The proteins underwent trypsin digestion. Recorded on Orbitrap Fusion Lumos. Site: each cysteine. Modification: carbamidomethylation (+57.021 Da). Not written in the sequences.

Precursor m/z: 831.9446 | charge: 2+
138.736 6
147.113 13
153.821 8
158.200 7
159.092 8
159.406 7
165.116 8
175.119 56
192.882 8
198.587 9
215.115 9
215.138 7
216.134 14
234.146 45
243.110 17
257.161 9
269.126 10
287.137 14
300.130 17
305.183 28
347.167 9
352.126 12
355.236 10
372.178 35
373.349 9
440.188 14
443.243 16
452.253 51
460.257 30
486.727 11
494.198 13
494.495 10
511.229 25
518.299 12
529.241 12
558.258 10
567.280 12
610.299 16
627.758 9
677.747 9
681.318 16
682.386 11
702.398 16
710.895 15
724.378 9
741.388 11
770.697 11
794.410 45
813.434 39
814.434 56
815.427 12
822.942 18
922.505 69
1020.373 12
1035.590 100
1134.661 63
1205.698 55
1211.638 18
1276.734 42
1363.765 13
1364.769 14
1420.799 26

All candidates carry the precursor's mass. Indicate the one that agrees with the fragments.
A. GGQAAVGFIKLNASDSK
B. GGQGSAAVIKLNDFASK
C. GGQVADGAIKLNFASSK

GGQGSAAVIKLNDFASK, listed as B. b and y ions matched to peaks: 5 for A, 22 for B and 5 for C.

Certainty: 99%
Fragment ions:
- y1, 147.113
- a3, 215.115
- y2-H2O, 216.134
- y2, 234.146
- b3, 243.110
- int. GSAA, 287.137
- b4, 300.130
- y3, 305.183
- int. AAVI, 355.236
- b6-H2O, 440.188
- y4, 452.253
- b7-H2O, 511.229
- y9++, 518.299
- b7, 529.241
- y5, 567.280
- b8-H2O, 610.299
- y6, 681.318
- y13++, 682.386
- y14++, 710.895
- b9, 741.388
- y7, 794.410
- precursor-H2O++, 822.942
- y8, 922.505
- y9, 1035.590
- y10, 1134.661
- y11, 1205.698
- b13, 1211.638
- y12, 1276.734
- y13, 1363.765
- y13 M+1, 1364.769
- y14, 1420.799